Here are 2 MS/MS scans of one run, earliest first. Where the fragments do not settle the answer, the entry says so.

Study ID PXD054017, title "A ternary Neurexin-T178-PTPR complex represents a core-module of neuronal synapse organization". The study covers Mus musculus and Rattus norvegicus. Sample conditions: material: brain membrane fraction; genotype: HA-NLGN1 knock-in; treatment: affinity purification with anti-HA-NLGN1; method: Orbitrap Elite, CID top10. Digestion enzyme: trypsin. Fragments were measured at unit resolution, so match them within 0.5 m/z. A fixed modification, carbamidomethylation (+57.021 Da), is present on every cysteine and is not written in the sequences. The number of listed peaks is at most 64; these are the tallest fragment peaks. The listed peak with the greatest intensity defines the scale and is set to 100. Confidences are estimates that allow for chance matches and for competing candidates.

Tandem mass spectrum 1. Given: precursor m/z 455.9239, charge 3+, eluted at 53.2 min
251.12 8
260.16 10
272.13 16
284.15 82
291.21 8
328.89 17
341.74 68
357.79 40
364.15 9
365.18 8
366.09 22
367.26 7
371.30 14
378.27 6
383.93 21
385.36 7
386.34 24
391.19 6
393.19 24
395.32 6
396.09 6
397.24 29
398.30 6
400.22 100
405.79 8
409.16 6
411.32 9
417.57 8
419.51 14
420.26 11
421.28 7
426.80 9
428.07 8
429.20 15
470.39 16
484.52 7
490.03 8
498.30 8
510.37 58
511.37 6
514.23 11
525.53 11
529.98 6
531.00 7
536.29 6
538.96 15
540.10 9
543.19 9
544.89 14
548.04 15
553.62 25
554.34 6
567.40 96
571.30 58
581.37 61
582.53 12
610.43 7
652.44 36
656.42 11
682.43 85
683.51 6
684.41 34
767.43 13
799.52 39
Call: (ac)-VRSGKNGDLHLK (60%); else another sequence or form (40%)
Ions assigned:
251.12 8 none
260.16 10 y2
272.13 16 none
284.15 82 none
291.21 8 none
328.89 17 none
341.74 68 y6++
357.79 40 none
364.15 9 none
365.18 8 none
366.09 22 none
367.26 7 none
371.30 14 b7++
378.27 6 none
383.93 21 none
385.36 7 b3
386.34 24 none
391.19 6 none
393.19 24 none
395.32 6 none
396.09 6 none
397.24 29 y3
398.30 6 y3 13C
400.22 100 none
405.79 8 none
409.16 6 none
411.32 9 none
417.57 8 none
419.51 14 none
420.26 11 none
421.28 7 none
426.80 9 none
428.07 8 none
429.20 15 b8++
470.39 16 none
484.52 7 none
490.03 8 none
498.30 8 none
510.37 58 y4
511.37 6 y4 13C
514.23 11 none
525.53 11 none
529.98 6 none
531.00 7 none
536.29 6 none
538.96 15 none
540.10 9 none
543.19 9 none
544.89 14 none
548.04 15 none
553.62 25 none
554.34 6 none
567.40 96 none
571.30 58 none
581.37 61 none
582.53 12 none
610.43 7 b11++
652.44 36 none
656.42 11 none
682.43 85 y6
683.51 6 y6 13C
684.41 34 b6
767.43 13 none
799.52 39 none

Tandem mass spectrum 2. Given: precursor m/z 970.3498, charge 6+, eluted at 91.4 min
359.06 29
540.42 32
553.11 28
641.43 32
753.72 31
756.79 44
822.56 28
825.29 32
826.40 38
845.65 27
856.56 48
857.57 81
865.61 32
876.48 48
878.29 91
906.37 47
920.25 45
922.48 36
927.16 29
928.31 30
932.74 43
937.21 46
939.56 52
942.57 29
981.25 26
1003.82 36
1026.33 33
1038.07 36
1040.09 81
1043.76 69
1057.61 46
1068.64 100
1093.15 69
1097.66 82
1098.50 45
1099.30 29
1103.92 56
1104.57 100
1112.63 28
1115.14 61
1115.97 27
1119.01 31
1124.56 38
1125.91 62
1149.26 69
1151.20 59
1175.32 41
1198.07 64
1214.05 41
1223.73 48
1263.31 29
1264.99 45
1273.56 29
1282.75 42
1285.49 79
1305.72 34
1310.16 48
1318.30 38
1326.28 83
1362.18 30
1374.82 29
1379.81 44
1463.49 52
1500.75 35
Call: unknown